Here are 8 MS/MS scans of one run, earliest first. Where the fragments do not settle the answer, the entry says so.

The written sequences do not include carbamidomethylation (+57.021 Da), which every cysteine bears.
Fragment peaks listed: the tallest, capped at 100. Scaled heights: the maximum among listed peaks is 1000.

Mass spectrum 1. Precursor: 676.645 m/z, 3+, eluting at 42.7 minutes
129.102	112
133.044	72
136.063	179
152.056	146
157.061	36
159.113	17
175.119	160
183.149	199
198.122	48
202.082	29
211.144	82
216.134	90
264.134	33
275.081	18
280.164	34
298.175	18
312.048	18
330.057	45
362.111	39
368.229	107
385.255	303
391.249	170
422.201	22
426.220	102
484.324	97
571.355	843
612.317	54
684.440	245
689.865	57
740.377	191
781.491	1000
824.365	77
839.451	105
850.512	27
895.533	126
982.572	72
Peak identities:
y7 781.491
y5 571.355
y3 385.255
y6 684.440
PI-28 internal 183.149
y7(2+) 391.249
y1 175.119
y8 895.533
y3-17 368.229
y4 484.324
b2 216.134
PI internal 211.144
C(cam) immonium 133.044
y9 982.572
b2-18 198.122
NCS internal 362.111
PIS-18 internal 280.164
SN internal 202.082
PIS internal 298.175
NC internal 275.081
Proposed peptide: SKSQSSS(+79.97)NCSNPISVPLR
Probability correct: 0.25
Competing matches: SKSQS(+79.97)SSNCSNPISVPLR - 0.25; SKS(+79.97)QSSSNCSNPISVPLR - 0.20; SKSQSS(+79.97)SNCSNPISVPLR - 0.20
Protein match: Insulin receptor substrate 1 (IRS1, P35568)

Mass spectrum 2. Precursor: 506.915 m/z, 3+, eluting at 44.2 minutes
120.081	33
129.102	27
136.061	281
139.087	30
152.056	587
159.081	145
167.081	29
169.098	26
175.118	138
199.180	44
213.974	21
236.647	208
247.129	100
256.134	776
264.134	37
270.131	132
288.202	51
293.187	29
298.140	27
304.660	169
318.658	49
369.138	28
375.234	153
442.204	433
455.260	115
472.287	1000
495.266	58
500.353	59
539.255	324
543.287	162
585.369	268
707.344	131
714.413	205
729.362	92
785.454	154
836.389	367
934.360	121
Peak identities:
y4 472.287
b4-98 442.204
b8-98 836.389
b5-98 539.255
y5 585.369
y4(2+) 236.647
y6 714.413
y7 785.454
y3 375.234
y1 175.118
b5-98(2+) 270.131
b7-98 707.344
b8 934.360
y4-17 455.260
y2 288.202
b6-98(2+) 318.658
y5(2+) 293.187
PAE internal 298.140
PA internal 169.098
Proposed peptide: RSES(+79.97)PPAELPSLR
Probability correct: 0.90
Competing matches: RS(+79.97)ESPPAELPSLR - 0.10
Molecular formula: C61H104N19O24P
Intensity explained: 59%
Protein match: E3 ubiquitin-protein ligase TRIP12 (TRIP12, Q14669)

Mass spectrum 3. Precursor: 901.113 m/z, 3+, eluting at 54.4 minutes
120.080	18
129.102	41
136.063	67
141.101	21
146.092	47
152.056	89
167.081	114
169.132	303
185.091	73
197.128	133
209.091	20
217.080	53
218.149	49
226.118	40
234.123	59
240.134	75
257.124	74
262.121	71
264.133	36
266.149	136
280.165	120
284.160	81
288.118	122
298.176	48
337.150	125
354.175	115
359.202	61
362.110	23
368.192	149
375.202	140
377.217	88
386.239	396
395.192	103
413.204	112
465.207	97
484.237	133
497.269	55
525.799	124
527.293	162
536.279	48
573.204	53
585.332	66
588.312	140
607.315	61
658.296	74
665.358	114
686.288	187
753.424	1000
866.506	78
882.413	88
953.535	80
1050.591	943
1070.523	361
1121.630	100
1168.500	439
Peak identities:
y8 753.424
y11 1050.591
b11 1168.500
y4 386.239
b11-98 1070.523
PV-28 internal 169.132
PAAQ internal 368.192
PVS-18 internal 266.149
PV internal 197.128
PVSEA internal 484.237
b3-18 337.150
y11(2+) 525.799
SEA internal 288.118
PSL-18 internal 280.165
PQQ internal 354.175
PS-18 internal 167.081
PVSE internal 413.204
y12 1121.630
b4-18 465.207
y8(2+) 377.217
PVS internal 284.160
y10 953.535
y9 866.506
PAA internal 240.134
QQ internal 257.124
PS internal 185.091
y6 585.332
y5-17 497.269
PPS(+79.97)PGG internal 573.204
SE internal 217.080
y2 218.149
PAAQPA internal 536.279
PSL internal 298.176
y1-18 129.102
PQ internal 226.118
PPS(+79.97) internal 362.110
b2-18 209.091
Proposed peptide: EPQQPPS(+79.97)PGGLPVSEAPSLPAAQPAAK
Probability correct: 0.85
Molecular formula: C116H186N31O41P
Intensity explained: 80%
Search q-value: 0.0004
Protein match: Formin-2 (FMN2, Q9NZ56)

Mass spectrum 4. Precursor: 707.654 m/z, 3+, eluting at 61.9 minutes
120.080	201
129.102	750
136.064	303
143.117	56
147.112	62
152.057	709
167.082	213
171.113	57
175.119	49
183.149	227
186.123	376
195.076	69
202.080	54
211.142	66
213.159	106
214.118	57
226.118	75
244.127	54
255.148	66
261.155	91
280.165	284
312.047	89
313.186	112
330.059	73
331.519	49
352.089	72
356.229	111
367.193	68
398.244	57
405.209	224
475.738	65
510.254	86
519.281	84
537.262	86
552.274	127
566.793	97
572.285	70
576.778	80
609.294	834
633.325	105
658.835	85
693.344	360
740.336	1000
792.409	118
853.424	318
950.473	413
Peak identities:
y7 740.336
y6 609.294
y1-18 129.102
y9 950.473
GK internal 186.123
y8 853.424
PL-28 internal 183.149
y4 405.209
F immonium 120.080
y5 552.274
KPS internal 313.186
b4 356.229
y11-98(2+) 566.793
y2 261.155
y10-98(2+) 510.254
b11-98(2+) 537.262
y13-98(2+) 658.835
PSS(+79.97) internal 352.089
PL internal 211.142
y9(2+) 475.738
y1 147.112
b2 171.113
a2 143.117
SN internal 202.080
y2-17 244.127
Proposed peptide: LGGKPSS(+79.97)PSLS(+79.97)PLMGFGSNK
Probability correct: 0.70
Competing matches: LGGKPS(+79.97)SPSLS(+79.97)PLMGFGSNK - 0.20
Protein match: Partitioning defective 3 homolog B (PARD3B, Q8TEW8)

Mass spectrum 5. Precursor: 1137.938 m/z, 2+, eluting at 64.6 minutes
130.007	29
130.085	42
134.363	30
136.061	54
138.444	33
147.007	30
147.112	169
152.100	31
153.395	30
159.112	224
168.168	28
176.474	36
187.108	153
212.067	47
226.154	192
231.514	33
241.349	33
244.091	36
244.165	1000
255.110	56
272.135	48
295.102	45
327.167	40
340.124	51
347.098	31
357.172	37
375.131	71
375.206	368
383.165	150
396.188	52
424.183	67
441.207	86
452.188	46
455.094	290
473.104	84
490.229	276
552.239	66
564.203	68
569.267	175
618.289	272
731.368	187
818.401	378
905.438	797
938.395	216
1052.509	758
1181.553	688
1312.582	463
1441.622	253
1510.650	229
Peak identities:
y2 244.165
y8 905.438
y9 1052.509
y10 1181.553
y11 1312.582
y7 818.401
y3 375.206
y4 490.229
y5 618.289
y12 1441.622
y13-98 1510.650
a2 159.112
y2-18 226.154
y6 731.368
b6-98 569.267
y1 147.112
b2 187.108
b5-98 441.207
QDM internal 375.131
y1-17 130.085
b4-98 327.167
QD internal 244.091
Proposed peptide: SVAS(+79.97)NQS(+79.97)EMEFSSLQDMPK
Probability correct: 0.95
Molecular formula: C87H141N23O40P2S2
Intensity explained: 80%
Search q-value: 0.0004
Protein match: Cell cycle and apoptosis regulator protein 2 (CCAR2, Q8N163)

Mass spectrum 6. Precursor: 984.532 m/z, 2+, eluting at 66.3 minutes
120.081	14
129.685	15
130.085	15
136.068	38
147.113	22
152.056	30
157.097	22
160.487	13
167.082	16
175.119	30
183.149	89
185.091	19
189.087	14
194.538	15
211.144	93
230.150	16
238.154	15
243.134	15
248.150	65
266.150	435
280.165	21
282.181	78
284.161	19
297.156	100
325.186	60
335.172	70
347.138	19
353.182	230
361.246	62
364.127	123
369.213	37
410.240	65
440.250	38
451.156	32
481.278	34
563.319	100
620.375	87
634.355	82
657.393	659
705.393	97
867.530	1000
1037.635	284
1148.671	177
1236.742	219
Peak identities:
y8 867.530
y6 657.393
b3-98 266.150
y10 1037.635
b4-98 353.182
y12 1236.742
y11-17 1148.671
b3 364.127
PAQ internal 297.156
b6-98 563.319
b8-98 705.393
PL internal 211.144
PL-28 internal 183.149
PLPAQL internal 620.375
b7-98 634.355
PLA internal 282.181
LPAQ internal 410.240
y3 361.246
SPLA internal 369.213
PLAAQ internal 481.278
b4 451.156
y1 147.113
SP-28 internal 157.097
SP internal 185.091
PVS internal 284.161
y2-18 230.150
b2-98 167.082
y1-17 130.085
Proposed peptide: S(+79.97)PVSPLAAQGIPLPAQLTK
Probability correct: 0.75
Competing matches: SPVS(+79.97)PLAAQGIPLPAQLTK - 0.20
Protein match: BTB/POZ domain-containing protein KCTD15 (KCTD15, Q96SI1)

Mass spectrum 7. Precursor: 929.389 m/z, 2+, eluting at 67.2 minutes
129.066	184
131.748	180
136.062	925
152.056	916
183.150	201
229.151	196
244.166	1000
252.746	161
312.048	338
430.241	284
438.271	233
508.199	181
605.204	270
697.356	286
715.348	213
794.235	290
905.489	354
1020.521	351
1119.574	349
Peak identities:
y2 244.166
y8 905.489
y9 1020.521
y10 1119.574
y3 430.241
Proposed peptide: S(+79.97)SSM(+15.99)SYVDGFIGTWPK
Probability correct: 0.25
Competing matches: SSSM(+15.99)S(+79.97)YVDGFIGTWPK - 0.20; SSS(+79.97)M(+15.99)SYVDGFIGTWPK - 0.20; SS(+79.97)SM(+15.99)SYVDGFIGTWPK - 0.15
Protein match: Calmodulin-regulated spectrin-associated protein 2 (CAMSAP2, Q08AD1)

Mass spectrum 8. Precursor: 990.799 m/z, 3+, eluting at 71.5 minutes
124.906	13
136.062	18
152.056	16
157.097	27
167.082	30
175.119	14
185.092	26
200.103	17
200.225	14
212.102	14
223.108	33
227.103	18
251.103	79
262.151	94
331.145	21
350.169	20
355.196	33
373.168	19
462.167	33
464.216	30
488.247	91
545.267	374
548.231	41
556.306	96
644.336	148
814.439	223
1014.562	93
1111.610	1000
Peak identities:
y11 1111.610
y5 545.267
y8 814.439
y6 644.336
y11(2+) 556.306
y2 262.151
y10 1014.562
y4 488.247
b2 251.103
b5-98 548.231
PSLG internal 355.196
a2 223.108
PS-18 internal 167.082
VG internal 157.097
PS internal 185.092
MAQ internal 331.145
b3 350.169
EP internal 227.103
AQ internal 200.103
y1 175.119
Proposed peptide: SYVS(+79.97)EPELATLSGDMAQPSLGLVGPESR
Probability correct: 0.55
Competing matches: SYVSEPELATLS(+79.97)GDMAQPSLGLVGPESR - 0.20; SYVSEPELAT(+79.97)LSGDMAQPSLGLVGPESR - 0.15
Protein match: Pleckstrin homology domain-containing family A member 7 (PLEKHA7, Q6IQ23)

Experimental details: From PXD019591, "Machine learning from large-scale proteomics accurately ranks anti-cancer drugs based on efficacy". The sample was sourced from Homo sapiens. Experimental condition: material: cancer cell line. Protease used: trypsin. MS instrument: Q Exactive Plus.